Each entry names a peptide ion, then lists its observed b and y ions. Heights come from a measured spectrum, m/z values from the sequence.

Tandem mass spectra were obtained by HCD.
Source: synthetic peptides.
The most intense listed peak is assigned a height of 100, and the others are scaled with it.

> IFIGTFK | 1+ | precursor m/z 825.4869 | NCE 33
147.113	25	y1+
261.160	91	b2+
294.181	54	y2+
374.244	8	b3+
395.229	37	y3+
431.265	11	b4+
452.250	100	y4+
532.313	7	b5+
565.334	91	y5+
679.381	4	b6+
712.403	35	y6+

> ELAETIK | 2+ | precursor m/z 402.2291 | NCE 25
147.113	21	y1+
243.134	5	b2+
260.197	10	y2+
281.166	18	y5++
337.708	5	y6++
361.245	50	y3+
490.287	37	y4+
561.324	100	y5+
674.408	3	y6+

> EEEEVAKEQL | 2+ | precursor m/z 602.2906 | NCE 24
132.102	21	y1+
259.092	46	b2+
388.135	9	b3+
517.178	15	b4+
517.298	42	y4+
536.743	17	b9++
588.335	100	y5+
616.246	16	b5+
687.283	11	b6+
687.404	47	y6+
816.446	35	y7+
944.421	21	b8+
945.489	37	y8+
1072.479	14	b9+

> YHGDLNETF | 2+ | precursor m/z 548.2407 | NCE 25
166.086	86	y1+
267.134	61	y2+
301.130	15	b2+
350.656	5	b6++
358.151	2	b3+
396.177	2	y3+
415.177	20	b7++
465.701	19	b8++
473.178	6	b4+
586.262	15	b5+
700.305	33	b6+
829.348	100	b7+
930.395	48	b8+

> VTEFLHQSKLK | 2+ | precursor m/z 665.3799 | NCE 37
147.113	60	y1+
201.123	47	b2+
260.197	43	y2+
330.166	31	b3+
370.724	24	y6++
388.292	13	y3+
427.266	4	y7++
475.324	44	y4+
477.234	17	b4+
500.801	28	y8++
565.322	17	y9++
590.318	3	b5+
603.382	51	y5+
615.846	39	y10++
727.377	22	b6+
740.441	100	y6+
853.525	46	y7+
855.436	15	b7+
942.468	3	b8+
1000.594	40	y8+
1070.563	8	b9+
1129.636	37	y9+
1230.684	14	y10+

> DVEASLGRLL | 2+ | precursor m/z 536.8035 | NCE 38
132.102	83	y1+
215.103	89	b2+
245.186	23	y2+
344.145	40	b3+
401.287	7	y3+
415.182	8	b4+
458.309	100	y4+
471.256	6	b9++
571.393	49	y5+
658.425	86	y6+
729.462	87	y7+
828.421	21	b8+
858.504	74	y8+
941.505	5	b9+

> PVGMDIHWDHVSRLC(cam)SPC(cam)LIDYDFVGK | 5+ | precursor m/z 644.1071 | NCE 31
147.113	4	y1+
197.128	23	b2+
204.134	22	y2+
254.150	6	b3+
303.203	18	y3+
364.684	1	y6++
385.190	2	b4+
450.271	18	y4+
478.740	2	y8++
500.217	15	b5+
526.237	6	b9++
565.298	23	y5+
594.766	7	b10++
601.952	4	b15+++
613.301	3	b6+
630.963	33	b16+++
663.314	4	b17+++
707.340	44	y12++
716.657	34	b18+++
728.361	30	y6+
750.360	4	b7+
754.352	6	b19+++
765.867	1	b13++
843.388	100	y7+
902.424	4	b15++
945.941	9	b16++
956.472	22	y8+
988.459	1	y24+++
1051.467	3	b9+
1069.556	5	y9+
1074.482	15	b18++
1131.024	2	b19++